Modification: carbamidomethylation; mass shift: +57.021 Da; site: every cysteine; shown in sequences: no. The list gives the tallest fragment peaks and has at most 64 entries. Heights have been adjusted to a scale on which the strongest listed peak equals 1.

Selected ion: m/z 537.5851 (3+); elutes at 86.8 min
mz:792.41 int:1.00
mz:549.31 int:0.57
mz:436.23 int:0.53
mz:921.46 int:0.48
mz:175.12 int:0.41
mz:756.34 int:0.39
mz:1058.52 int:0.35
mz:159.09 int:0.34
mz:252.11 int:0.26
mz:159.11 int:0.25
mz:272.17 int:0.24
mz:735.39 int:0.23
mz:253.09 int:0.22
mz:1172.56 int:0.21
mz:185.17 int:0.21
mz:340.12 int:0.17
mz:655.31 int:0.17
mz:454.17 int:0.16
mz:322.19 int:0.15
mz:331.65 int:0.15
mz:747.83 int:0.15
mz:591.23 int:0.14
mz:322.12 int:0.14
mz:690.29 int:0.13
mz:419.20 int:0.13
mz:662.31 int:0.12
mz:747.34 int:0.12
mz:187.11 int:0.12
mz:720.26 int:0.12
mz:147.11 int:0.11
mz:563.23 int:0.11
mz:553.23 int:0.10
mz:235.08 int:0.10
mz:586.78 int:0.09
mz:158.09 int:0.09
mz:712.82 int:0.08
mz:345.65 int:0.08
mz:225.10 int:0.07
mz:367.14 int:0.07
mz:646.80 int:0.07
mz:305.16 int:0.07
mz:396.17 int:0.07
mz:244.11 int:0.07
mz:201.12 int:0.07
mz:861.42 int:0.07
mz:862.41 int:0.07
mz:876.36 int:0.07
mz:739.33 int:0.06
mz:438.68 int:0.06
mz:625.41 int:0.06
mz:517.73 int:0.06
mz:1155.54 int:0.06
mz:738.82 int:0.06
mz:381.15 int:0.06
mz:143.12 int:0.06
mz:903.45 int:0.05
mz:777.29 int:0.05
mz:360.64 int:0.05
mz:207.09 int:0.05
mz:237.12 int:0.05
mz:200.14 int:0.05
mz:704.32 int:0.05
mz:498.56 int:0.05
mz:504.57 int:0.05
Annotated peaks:
175.12 y1
322.19 y2
436.23 y3
549.31 y4
735.39 y5
792.41 y6
921.46 y7
1058.52 y8
1172.56 y9
586.78 y9²⁺
655.31 y10²⁺
712.82 y11²⁺
756.34 y12²⁺
504.57 y12³⁺
187.11 b2
553.23 b5
690.29 b6
345.65 b6²⁺
876.36 b8
438.68 b8²⁺
158.09 y1-NH3
305.16 y2-NH3
419.20 y3-NH3
903.45 y7-H2O
1155.54 y9-NH3
646.80 y10-NH3²⁺
704.32 y11-NH3²⁺
747.34 y12-H2O²⁺
747.83 y12-NH3²⁺
159.11 a2
225.10 internal-DH-CO
244.11 internal-GW
252.11 internal-HN
253.09 internal-DH
322.12 internal-SDH-H2O
340.12 internal-SDH
367.14 internal-DHN
381.15 internal-NHE
454.17 internal-SDHN
159.09 immonium W
Shortlist:
- VSDHNHEGWLNFR - 99%
Modifications: none
Chemical formula: C71H99N23O21
Monoisotopic mass: 1609.7386 Da
Mass error: -3.2 ppm
Share of listed intensity explained: 78%
Precursor neutral mass: 1609.733 Da
Peptide ends: one end was not made by the enzyme

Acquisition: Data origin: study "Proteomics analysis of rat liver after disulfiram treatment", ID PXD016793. Taxonomy: Rattus norvegicus. The proteins had been digested by trypsin. Data were collected with HCD fragmentation on Q Exactive.